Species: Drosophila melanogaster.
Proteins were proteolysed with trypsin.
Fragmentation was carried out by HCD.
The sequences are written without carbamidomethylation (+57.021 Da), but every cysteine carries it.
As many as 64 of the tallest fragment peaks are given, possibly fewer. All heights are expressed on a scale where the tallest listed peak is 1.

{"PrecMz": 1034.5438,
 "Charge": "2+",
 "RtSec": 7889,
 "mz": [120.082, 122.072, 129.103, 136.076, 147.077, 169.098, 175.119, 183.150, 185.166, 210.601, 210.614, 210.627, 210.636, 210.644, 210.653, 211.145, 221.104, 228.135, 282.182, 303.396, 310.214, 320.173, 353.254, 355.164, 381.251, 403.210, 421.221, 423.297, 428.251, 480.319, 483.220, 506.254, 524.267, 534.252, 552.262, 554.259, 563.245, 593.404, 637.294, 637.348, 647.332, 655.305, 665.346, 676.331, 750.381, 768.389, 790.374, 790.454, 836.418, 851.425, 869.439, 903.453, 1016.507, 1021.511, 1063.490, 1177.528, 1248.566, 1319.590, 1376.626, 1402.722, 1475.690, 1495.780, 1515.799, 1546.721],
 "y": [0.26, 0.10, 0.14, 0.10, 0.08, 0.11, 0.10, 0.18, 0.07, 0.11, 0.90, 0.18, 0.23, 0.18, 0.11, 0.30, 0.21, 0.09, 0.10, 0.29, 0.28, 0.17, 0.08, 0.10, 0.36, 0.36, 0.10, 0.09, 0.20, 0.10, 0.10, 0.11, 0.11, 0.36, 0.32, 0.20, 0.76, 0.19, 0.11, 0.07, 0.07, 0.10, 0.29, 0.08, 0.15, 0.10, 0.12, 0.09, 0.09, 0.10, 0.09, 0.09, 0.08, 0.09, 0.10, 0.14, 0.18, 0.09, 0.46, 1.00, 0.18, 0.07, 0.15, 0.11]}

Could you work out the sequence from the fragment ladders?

Precursor at m/z 1034.5438 and 2+, hence neutral mass 2067.073 Da.

For the y series, read from the C-terminus and start from water plus a proton (19.018):
y1 175.119: +156.101 = R
y 563.245: +388.126 = a gap (residues unknown)
y 676.331: +113.086 = L/I
y 790.374: +114.043 = N
y 903.453: +113.079 = L/I
y 1063.490: +160.037 = C(+57.02)
y 1177.528: +114.038 = N
y 1248.566: +71.038 = A
y 1319.590: +71.024 = A
y 1376.626: +57.036 = G
y 1475.690: +99.064 = V
y 1546.721: +71.031 = A
Final y -> MH+: 521.36 = a gap (residues unknown)

The b ladder begins at 1.007 (a proton) and is read from the N-terminus:
b 310.214: +309.207 = a gap (residues unknown)
b 423.297: +113.083 = L/I
b 593.404: +170.107 = a mass that would fit A + V, or G + L/I

b 423.297 plus y 1546.721 differs from the neutral mass plus two protons by 99.07 = V

Sequence with mass gaps: (309.207 Da)LVAVGAANCLNL(388.126 Da)R. L stands for leucine or isoleucine, which have the same mass.

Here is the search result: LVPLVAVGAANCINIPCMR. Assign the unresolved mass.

LVP weighs 309.205, for the gap of 309.207.
PC[Carbamidomethyl]M weighs 388.124, for the gap of 388.126.
Calculated mass 2067.079 Da; observed 2067.073 Da.

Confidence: 90%
Fragment annotation: 175.119 y1, 185.166 a2, 228.135 internal AVG, 310.214 b3, 381.251 internal PLVA, 423.297 b4, 480.319 internal PLVAV, 563.245 y4, 593.404 b6, 676.331 y5, 790.374 y6, 903.453 y7, 1063.490 y8, 1177.528 y9, 1248.566 y10, 1319.590 y11, 1376.626 y12, 1475.690 y13, 1546.721 y14